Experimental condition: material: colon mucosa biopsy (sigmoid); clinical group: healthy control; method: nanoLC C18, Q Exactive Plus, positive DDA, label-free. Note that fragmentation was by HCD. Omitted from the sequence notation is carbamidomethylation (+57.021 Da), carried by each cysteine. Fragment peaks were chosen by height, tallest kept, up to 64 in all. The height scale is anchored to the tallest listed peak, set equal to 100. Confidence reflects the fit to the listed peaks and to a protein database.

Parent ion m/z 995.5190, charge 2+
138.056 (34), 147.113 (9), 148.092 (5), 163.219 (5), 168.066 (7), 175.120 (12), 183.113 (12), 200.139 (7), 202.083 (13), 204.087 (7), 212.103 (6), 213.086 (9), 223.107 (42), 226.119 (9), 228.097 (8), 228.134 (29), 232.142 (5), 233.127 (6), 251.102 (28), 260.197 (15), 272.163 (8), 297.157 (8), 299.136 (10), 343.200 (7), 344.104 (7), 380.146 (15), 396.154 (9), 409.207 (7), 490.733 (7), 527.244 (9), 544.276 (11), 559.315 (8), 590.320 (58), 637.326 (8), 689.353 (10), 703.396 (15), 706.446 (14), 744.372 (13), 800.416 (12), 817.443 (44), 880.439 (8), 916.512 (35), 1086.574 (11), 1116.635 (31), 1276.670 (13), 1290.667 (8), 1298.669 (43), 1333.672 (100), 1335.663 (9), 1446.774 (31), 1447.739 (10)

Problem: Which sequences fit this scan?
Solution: LNSASAIGCTVVNIGASDLK, probability 99%

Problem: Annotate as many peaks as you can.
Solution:
y13 1333.672
y6 590.320
y8 817.443
y9 916.512
y14 1446.774
y11 1116.635
b2 228.134
y2 260.197
y7 703.396
y12 1276.670
int NS 202.083
y8-NH3 800.416
b6 544.276
y1 147.113
b6-NH3 527.244
b3-H2O 297.157
int SAI 272.163
int ASAI 343.200
a2 200.139

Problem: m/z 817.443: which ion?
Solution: The ion y8 accounts for m/z 817.443: the last 8 residues (NIGASDLK), charge 1+.